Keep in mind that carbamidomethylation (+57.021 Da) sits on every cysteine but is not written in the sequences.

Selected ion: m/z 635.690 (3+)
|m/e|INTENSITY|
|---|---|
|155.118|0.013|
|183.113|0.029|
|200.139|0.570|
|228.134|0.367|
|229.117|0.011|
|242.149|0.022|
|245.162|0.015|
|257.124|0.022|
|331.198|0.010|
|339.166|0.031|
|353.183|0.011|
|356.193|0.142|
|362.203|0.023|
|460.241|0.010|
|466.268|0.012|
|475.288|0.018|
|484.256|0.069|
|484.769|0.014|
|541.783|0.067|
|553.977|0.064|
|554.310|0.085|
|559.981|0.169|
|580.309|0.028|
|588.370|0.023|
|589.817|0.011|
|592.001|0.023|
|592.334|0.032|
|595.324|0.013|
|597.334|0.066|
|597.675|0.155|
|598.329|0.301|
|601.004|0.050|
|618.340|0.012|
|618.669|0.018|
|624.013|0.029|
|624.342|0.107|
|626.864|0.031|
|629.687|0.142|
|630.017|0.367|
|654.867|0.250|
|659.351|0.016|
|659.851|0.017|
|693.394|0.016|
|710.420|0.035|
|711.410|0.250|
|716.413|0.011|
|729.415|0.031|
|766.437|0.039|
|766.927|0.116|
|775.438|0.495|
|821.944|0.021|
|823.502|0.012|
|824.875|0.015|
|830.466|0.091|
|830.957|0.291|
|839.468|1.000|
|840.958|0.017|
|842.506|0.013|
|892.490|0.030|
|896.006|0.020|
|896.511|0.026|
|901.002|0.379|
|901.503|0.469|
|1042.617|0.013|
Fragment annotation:
y3	362.203
y4	475.288
y5	588.370
y7	830.466
y9^2	541.783
y10^2	598.329
y11^2	654.867
y12^2	711.410
y13^2	775.438
y14^2	839.468
y14^3	559.981
y15^2	896.006
y15^3	597.675
b2	228.134
b3	356.193
b4	484.256
b5	597.334
b6	710.420
b7	823.502
b10^2	595.324
b11^2	659.351
y10-NH3^2	589.817
y13-H2O^2	766.437
y13-NH3^2	766.927
y14-NH3^2	830.957
b3-NH3	339.166
b5-NH3	580.309
b6-NH3	693.394
a2	200.139
precursor-H2O^3	629.687
precursor-NH3^3	630.017
internal-LD	229.117
internal-LQ	242.149
internal-QQ	257.124
b11^2 13C	659.851
y15^2 13C	896.511
Rank 1: NLQQLILDHNQLINTK (prob. 0.99)
Modified residues: none
Calculated mass: 1904.0480 Da
Intensity explained: 77%
Bonds covered: 12 of 15

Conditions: Sample details: run type: standard. Fragmentation used: HCD. Material: synthetic peptides.